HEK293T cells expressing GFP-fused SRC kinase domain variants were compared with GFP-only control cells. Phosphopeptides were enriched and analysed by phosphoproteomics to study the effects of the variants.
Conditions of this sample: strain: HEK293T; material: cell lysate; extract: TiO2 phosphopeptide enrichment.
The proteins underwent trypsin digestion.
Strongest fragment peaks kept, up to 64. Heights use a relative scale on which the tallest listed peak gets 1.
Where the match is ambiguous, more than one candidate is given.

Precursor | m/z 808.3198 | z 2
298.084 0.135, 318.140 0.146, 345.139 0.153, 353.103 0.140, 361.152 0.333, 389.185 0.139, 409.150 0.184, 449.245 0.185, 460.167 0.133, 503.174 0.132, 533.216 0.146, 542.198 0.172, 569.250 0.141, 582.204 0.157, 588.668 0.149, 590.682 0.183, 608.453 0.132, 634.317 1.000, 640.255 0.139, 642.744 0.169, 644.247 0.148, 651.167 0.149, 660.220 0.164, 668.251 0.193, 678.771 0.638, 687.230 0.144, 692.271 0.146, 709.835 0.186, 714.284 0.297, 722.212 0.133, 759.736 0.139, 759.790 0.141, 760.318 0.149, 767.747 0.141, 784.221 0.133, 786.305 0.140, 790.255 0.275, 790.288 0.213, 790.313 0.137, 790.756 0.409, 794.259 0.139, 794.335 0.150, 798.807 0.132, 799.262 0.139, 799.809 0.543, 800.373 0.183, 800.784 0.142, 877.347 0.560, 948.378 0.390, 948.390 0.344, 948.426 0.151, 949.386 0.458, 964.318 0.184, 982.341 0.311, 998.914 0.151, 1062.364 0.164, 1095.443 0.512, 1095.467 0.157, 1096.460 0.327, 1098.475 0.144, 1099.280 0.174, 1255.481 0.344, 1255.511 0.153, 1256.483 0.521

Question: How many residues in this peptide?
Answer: It has 15 residues.

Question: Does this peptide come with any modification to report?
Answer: Yes, it is modified: carbamidomethylation on C5 and phosphorylation on Y8.

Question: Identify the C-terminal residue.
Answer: The residue is lysine (K).

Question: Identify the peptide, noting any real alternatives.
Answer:
1. GMATC(cam)FAY(ph)GQTGSGK (confidence 0.99)

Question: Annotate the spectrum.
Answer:
361.152,b(4)
409.150,int(TC(cam)F)
503.174,b(5)-H2O
634.317,y(7)
640.255,a(6)
668.251,b(6)
678.771,y(12) 2+
714.284,y(13) 2+
799.809,precursor-NH3 2+
877.347,y(8)
948.378,y(9)
949.386,y(9) iso1
964.318,b(8)-H2O
1095.443,y(10)
1255.481,y(11)
1256.483,y(11) iso1

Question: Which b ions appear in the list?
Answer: b4 and b6.

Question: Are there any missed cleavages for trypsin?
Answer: None present.

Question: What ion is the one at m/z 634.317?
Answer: The peak at m/z 634.317 belongs to y(7), i.e. the last 7 residues (GQTGSGK), charge 1+.